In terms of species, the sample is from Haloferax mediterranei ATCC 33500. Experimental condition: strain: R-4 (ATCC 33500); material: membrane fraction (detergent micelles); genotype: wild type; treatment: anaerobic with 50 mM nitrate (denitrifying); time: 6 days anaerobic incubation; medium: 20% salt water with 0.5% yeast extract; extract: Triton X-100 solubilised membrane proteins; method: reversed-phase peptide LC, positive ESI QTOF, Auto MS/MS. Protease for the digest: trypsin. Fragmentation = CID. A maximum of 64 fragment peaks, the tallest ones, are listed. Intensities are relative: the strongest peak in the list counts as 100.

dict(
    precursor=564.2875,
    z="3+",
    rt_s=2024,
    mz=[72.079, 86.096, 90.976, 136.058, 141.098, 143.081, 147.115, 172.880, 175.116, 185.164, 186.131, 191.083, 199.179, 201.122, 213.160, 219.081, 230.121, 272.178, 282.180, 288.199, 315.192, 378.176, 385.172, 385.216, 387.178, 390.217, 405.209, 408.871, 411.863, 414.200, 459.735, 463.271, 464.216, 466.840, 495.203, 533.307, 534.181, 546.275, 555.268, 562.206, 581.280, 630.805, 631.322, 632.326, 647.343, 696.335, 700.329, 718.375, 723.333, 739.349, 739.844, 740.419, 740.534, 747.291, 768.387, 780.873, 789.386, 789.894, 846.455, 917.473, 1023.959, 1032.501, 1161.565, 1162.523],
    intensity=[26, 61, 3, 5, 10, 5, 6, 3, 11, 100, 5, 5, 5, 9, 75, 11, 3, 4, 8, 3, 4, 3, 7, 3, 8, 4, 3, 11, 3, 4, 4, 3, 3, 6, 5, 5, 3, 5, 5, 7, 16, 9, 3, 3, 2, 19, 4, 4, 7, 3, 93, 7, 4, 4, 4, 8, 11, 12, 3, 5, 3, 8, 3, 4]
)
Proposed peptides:
  IVSMVEDAQANKTER - almost certain
Molecular formula: C69H119N21O26S
Precursor error: +3.0 ppm
Bond coverage: 13 of 14
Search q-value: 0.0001
From protein: P-type Cu(+) transporter (zntA1, I3RAY9)
Position in protein: 441-455
Protein's organism: Haloferax mediterranei
Fragment ions:
V immonium	72.079
L/I immonium	86.096
y1	175.116
a2	185.164
int SM-CO	191.083
b2	213.160
int SM	219.081
b3-H2O	282.180
y3	405.209
y4	533.307
y10++	581.280
y11++	630.805
y5	647.343
y12++	696.335
y6	718.375
y13++	739.844
y14-NH3++	780.873
y14++	789.386
y14++ isotope	789.894
y7	846.455
y8	917.473
y9	1032.501
y10	1161.565